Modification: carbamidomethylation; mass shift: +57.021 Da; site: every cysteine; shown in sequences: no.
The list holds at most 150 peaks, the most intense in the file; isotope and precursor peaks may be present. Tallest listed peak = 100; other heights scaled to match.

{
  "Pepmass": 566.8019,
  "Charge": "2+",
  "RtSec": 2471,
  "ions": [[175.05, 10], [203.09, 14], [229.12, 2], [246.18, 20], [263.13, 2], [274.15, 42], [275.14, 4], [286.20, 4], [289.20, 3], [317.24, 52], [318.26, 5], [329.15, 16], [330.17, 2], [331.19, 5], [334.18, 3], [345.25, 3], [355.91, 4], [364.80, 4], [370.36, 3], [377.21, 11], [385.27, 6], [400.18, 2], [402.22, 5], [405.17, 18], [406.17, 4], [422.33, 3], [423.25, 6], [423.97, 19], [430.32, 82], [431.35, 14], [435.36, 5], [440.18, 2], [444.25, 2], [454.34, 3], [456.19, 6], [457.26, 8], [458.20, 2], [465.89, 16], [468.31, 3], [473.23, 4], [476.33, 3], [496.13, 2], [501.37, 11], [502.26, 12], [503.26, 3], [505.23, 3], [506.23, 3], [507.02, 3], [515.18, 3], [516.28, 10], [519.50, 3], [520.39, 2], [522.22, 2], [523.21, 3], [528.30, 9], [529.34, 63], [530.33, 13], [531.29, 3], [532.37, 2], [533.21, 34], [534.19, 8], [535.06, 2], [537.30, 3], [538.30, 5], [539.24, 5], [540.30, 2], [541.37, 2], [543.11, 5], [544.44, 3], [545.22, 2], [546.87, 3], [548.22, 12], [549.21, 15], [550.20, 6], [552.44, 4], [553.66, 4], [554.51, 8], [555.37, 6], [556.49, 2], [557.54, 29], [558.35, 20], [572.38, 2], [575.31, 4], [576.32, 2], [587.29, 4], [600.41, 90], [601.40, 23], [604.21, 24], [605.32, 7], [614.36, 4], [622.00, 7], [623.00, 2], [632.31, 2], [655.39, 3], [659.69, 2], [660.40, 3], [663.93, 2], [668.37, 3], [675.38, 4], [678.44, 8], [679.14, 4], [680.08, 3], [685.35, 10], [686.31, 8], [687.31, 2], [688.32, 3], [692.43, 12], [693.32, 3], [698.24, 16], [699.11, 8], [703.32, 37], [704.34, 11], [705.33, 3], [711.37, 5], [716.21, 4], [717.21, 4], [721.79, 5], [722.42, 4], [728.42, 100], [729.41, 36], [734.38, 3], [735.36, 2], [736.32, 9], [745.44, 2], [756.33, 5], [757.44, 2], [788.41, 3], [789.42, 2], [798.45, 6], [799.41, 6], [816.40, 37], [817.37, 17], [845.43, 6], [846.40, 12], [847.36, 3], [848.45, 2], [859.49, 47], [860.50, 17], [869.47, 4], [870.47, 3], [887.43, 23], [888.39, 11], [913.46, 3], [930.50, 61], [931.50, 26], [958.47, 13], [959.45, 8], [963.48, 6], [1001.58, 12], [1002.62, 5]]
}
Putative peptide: MAAMQAVLAAR, 99%
Mods: none
Intensity explained: 67%
Bonds covered: 10 of 10
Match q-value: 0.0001
Protein: Alpha-amylase (CHLRE_08g362450v5, A0A2K3DGK5)
Residues: 257-267
Organism: Chlamydomonas reinhardtii
Residues the ladder does not order: none
Marked peaks: 246.18 is y2, 317.24 is y3, 430.32 is y4, 529.34 is y5, 600.41 is y6, 728.42 is y7, 859.49 is y8, 930.50 is y9, 465.89 is y9^2+, 1001.58 is y10, 501.37 is y10^2+, 203.09 is b2, 274.15 is b3, 405.17 is b4, 533.21 is b5, 604.21 is b6, 703.32 is b7, 816.40 is b8, 887.43 is b9, 958.47 is b10, 229.12 is y2-NH3, 711.37 is y7-NH3, 913.46 is y9-NH3, 515.18 is b5-H2O, 516.28 is b5-NH3, 685.35 is b7-H2O, 869.47 is b9-H2O, 377.21 is a4, 175.05 is a2 or y1, 406.17 is b4 13C, 431.35 is y4 13C, 530.33 is y5 13C, 534.19 is b5 13C, 601.40 is y6 13C, 605.32 is b6 13C, 704.34 is b7 13C, 729.41 is y7 13C, 817.37 is b8 13C, 860.50 is y8 13C, 888.39 is b9 13C, 931.50 is y9 13C, 959.45 is b10 13C, 1002.62 is y10 13C

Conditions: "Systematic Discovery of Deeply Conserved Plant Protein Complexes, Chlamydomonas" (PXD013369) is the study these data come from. The sample material stems from Chlamydomonas reinhardtii. Recorded for this sample: run type: fraction series; material: whole cells; fraction: 50. Proteolysis: trypsin. Fragmentation by CID. Fragment m/z values are accurate only to about 0.5.